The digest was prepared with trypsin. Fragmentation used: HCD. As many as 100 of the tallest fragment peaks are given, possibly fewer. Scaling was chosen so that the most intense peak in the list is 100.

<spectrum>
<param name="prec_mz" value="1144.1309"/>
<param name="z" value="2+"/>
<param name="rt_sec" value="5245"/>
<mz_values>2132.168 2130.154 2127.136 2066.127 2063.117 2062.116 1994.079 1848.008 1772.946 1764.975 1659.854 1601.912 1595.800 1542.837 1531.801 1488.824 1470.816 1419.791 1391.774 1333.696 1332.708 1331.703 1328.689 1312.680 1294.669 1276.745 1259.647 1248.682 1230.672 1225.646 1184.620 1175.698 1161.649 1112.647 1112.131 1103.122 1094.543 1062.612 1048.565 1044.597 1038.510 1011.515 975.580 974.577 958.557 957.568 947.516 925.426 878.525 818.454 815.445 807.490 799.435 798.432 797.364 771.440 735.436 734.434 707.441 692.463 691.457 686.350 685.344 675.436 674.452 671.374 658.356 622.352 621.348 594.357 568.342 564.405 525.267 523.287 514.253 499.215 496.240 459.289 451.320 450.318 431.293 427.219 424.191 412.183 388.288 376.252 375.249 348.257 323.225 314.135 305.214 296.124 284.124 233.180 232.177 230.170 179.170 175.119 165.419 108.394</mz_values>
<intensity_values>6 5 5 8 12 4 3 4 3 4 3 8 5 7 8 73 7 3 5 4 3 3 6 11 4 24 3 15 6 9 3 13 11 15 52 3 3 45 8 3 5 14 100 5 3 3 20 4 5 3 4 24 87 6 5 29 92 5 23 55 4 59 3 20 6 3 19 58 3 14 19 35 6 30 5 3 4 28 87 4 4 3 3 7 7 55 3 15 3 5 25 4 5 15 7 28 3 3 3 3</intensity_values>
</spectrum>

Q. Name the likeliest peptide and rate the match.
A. (tmtpro)-AM(ox)YLPDTLSPADQLK(tmtpro)
Confidence: 99%

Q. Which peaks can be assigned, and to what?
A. 451.320 is y1 | 564.405 is y2 | 692.463 is y3 | 807.490 is y4 | 878.525 is y5 | 975.580 is y6 | 1062.612 is y7 | 1175.698 is y8 | 1276.745 is y9 | 1391.774 is y10 | 1488.824 is y11 | 1601.912 is y12 | 1764.975 is y13 | 376.252 is b1 | 523.287 is b2 | 686.350 is b3 | 799.435 is b4 | 1011.515 is b6 | 1225.646 is b8 | 1312.680 is b9 | 1595.800 is b12 | 674.452 is y3-H2O | 675.436 is y3-NH3 | 957.568 is y6-H2O | 958.557 is y6-NH3 | 1044.597 is y7-H2O | 1470.816 is y11-H2O | 1848.008 is y14-CH4SO | 459.289 is b2-CH4SO | 622.352 is b3-CH4SO | 735.436 is b4-CH4SO | 947.516 is b6-CH4SO | 1048.565 is b7-CH4SO | 1094.543 is b7-H2O | 1161.649 is b8-CH4SO | 1248.682 is b9-CH4SO | 1294.669 is b9-H2O | 1531.801 is b12-CH4SO | 1659.854 is b13-CH4SO | 1772.946 is b14-CH4SO | 348.257 is a1 | 658.356 is a3 | 771.440 is a4 | 1112.131 is precursor-CH4SO²⁺ | 284.124 is internal PAD | 296.124 is internal PDT-H2O | 314.135 is internal PDT | 412.183 is internal PADQ | 424.191 is internal M(ox)YL | 427.219 is internal LPDT | 514.253 is internal PDTLS | 525.267 is internal PADQL | 305.214 is cleaved tag

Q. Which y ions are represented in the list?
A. y1, y2, y3, y4, y5, y6, y7, y8, y9, y10, y11, y12 and y13.

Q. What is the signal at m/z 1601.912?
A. At m/z 1601.912: y12, corresponding to the last 12 residues (LPDTLSPADQLK), charge 1+.

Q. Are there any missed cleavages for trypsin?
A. No missed cleavages.

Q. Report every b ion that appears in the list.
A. b1, b2, b3, b4, b6, b8, b9 and b12.